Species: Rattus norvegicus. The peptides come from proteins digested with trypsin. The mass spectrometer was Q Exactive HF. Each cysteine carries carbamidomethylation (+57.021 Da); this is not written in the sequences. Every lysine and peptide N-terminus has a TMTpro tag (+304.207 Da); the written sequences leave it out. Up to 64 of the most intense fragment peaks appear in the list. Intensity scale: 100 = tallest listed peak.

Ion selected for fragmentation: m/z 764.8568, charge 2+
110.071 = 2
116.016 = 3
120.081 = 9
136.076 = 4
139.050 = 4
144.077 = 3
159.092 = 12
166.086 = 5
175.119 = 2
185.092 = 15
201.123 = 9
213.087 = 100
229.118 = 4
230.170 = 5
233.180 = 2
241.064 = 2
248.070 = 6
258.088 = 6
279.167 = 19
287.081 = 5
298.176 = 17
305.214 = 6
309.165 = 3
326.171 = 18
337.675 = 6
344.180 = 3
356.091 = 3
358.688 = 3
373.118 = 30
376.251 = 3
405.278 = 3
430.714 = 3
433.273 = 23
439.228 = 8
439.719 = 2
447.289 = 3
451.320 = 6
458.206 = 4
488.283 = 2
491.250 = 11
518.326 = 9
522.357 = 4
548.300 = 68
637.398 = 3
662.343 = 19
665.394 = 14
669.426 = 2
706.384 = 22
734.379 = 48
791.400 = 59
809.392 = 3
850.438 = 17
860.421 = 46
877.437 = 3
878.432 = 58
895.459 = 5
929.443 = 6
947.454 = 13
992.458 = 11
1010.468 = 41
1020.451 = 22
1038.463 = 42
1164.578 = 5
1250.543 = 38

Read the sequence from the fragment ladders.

Precursor (2+) at m/z 764.8568: neutral mass 1527.699 Da.

y-ion series, C-terminus onward, starting at 19.018 (water plus a proton):
y1 166.086: +147.068 = F
y2 279.167: +113.081 = L/I
y4 491.250: +212.083 = possibly D + P
Between the last y ion and the whole peptide (MH+): 1037.46 = residues not identified by this step

b series, reading in from the N-terminus, initial value a proton (1.007):
b1 433.273: +432.266 = Q with the terminal +304.21
b2 548.300: +115.027 = D
b3 734.379: +186.079 = W
b4 791.400: +57.021 = G
b5 878.432: +87.032 = S
b6 1038.463: +160.031 = C(+57.02)
b8 1250.543: +212.080 = possibly D + P
From the final b ion to the whole peptide (MH+ minus water): 260.15 = possibly F + L/I

That gives QDWGSC[212.080 Da]LF; these steps do not settle the rest. Any L could be I.

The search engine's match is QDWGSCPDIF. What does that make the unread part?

PD weighs 212.080, for the gap of 212.080.
The whole peptide comes to 1527.699 Da, against 1527.699 measured.

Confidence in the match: 0.99
Peak identities:
120.08  immonium F
159.09  immonium W
166.09  y1
185.09  int PD-CO
201.12  int DI-CO
213.09  int PD
229.12  int DI
248.07  int SC
258.09  int CP
279.17  y2
305.21  intact tag
326.17  int PDI
373.12  int CPD
405.28  a1
433.27  b1
491.25  y4
548.30  b2
706.38  a3
734.38  b3
791.40  b4
850.44  a5
860.42  b5-H2O
878.43  b5
1010.47  a6
1020.45  b6-H2O
1038.46  b6
1250.54  b8